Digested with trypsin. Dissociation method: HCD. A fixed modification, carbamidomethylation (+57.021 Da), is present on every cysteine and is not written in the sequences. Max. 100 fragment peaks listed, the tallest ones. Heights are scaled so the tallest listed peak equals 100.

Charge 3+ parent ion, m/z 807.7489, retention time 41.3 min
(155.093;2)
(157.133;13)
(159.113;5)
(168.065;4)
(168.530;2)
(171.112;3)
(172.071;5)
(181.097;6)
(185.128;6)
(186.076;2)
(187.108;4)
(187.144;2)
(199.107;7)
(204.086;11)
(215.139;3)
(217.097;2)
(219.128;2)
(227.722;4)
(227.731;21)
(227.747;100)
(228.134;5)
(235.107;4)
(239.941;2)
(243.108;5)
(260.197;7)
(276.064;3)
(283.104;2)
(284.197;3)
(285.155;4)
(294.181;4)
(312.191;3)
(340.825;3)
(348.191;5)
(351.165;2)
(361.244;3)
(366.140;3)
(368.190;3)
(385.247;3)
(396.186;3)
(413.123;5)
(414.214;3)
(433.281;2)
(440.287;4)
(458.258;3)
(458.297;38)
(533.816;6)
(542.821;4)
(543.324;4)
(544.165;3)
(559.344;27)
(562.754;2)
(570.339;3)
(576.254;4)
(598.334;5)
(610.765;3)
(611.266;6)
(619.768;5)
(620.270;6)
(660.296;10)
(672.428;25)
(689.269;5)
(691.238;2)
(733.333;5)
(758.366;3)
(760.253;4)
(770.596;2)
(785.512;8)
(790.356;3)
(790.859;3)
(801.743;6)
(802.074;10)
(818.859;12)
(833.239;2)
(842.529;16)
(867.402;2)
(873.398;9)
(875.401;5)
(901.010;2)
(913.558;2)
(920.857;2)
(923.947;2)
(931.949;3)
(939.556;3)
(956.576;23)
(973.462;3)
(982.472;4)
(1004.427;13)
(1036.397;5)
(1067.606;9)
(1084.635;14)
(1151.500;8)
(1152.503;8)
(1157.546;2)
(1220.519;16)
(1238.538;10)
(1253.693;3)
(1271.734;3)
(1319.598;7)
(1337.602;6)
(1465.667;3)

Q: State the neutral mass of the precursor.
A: From (m/z − 1.00728) × 3 we get 2420.225 Da.

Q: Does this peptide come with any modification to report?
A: None to report.

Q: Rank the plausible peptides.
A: {"AIYIHCDMFSVQNGLLTPTLK": "99%"}

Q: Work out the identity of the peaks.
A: 157.133 a(2); 159.113 int. SV-CO; 171.112 int. GL; 172.071 int. NG; 181.097 int. TP-H2O; 185.128 b(2); 187.108 int. SV; 187.144 int. LT-CO; 199.107 int. TP; 215.139 int. LT; 217.097 int. FS-H2O; 228.134 int. VQ; 235.107 int. FS; 243.108 int. QN; 260.197 y(2); 276.064 int. CD; 284.197 int. GLL; 285.155 int. NGL; 294.181 int. LTP-H2O; 312.191 int. LTP; 348.191 b(3); 361.244 y(3); 385.247 int. GLLT; 413.123 int. HCD; 414.214 int. YIH; 440.287 y(4)-H2O; 458.297 y(4); 533.816 y(10)-H2O^2; 542.821 y(10)^2; 543.324 y(10)^2 M+1; 544.165 int. HCDM; 559.344 y(5); 570.339 a(5); 576.254 b(9)^2; 598.334 b(5); 610.765 b(10)-H2O^2; 619.768 b(10)^2; 620.270 b(10)^2 M+1; 660.296 b(11)-H2O^2; 672.428 y(6); 733.333 b(12)^2; 758.366 b(6); 785.512 y(7); 790.356 b(13)^2; 790.859 b(13)^2 M+1; 801.743 p-H2O^3; 802.074 p-NH3^3; 818.859 b(14)^2; 842.529 y(8); 873.398 b(7); 875.401 b(15)^2; 931.949 b(16)^2; 939.556 y(9)-NH3; 956.576 y(9); 973.462 b(17)-H2O^2; 982.472 b(17)^2; 1004.427 b(8); 1067.606 y(10)-NH3; 1084.635 y(10); 1151.500 b(9); 1152.503 b(9) M+1; 1220.519 b(10)-H2O; 1238.538 b(10); 1319.598 b(11)-H2O; 1337.602 b(11); 1465.667 b(12)

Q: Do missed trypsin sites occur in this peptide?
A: No missed sites.

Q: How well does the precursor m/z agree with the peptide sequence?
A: Calculation gives m/z 807.7484, hence an error of +0.7 ppm.